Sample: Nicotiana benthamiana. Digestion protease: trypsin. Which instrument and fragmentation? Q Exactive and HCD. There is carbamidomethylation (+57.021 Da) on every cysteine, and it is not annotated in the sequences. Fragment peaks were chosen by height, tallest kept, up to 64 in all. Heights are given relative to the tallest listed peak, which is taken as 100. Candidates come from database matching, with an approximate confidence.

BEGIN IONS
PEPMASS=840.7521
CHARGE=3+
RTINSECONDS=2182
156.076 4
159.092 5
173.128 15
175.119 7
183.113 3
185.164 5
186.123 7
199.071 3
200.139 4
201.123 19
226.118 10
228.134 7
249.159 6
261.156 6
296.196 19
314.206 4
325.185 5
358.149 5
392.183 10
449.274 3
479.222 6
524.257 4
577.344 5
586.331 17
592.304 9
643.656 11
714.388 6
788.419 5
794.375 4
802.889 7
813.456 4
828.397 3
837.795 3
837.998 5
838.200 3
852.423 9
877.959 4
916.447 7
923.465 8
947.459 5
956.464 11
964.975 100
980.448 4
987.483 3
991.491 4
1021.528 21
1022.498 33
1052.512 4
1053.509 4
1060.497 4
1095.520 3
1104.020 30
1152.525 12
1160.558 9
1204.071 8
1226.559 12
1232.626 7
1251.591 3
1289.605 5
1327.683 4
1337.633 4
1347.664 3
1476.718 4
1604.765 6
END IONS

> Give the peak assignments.
173.128 (a2) | 183.113 (b2-H2O) | 200.139 (QV-CO internal) | 201.123 (b2) | 226.118 (PQ internal) | 228.134 (QV internal) | 261.156 (y2) | 296.196 (b3-H2O) | 314.206 (b3) | 325.185 (PQV internal) | 392.183 (IYD internal) | 479.222 (y4) | 592.304 (b5) | 794.375 (y13-NH3^2) | 802.889 (y13^2) | 852.423 (y14^2) | 916.447 (y15^2) | 956.464 (b16-NH3^2) | 964.975 (b16^2) | 991.491 (y8) | 1021.528 (b17^2) | 1022.498 (y17^2) | 1095.520 (y18-NH3^2) | 1104.020 (y18^2) | 1160.558 (y19^2) | 1204.071 (y20^2) | 1232.626 (y10) | 1347.664 (y11) | 1476.718 (y12) | 1604.765 (y13)

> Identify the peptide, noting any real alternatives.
{"LSIYDPQVQEDQIQRDLSMNK": 0.99}

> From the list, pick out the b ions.
b2, b3, b5, b16 and b17.

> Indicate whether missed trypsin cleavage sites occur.
Cleavage was missed after R15, for a total of 1.

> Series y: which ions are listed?
y2, y4, y8, y10, y11, y12, y13, y14, y15, y17, y18, y19 and y20.

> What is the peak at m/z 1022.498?
That's y17^2 at m/z 1022.498, in other words the last 17 residues (DPQVQEDQIQRDLSMNK), charge 2+.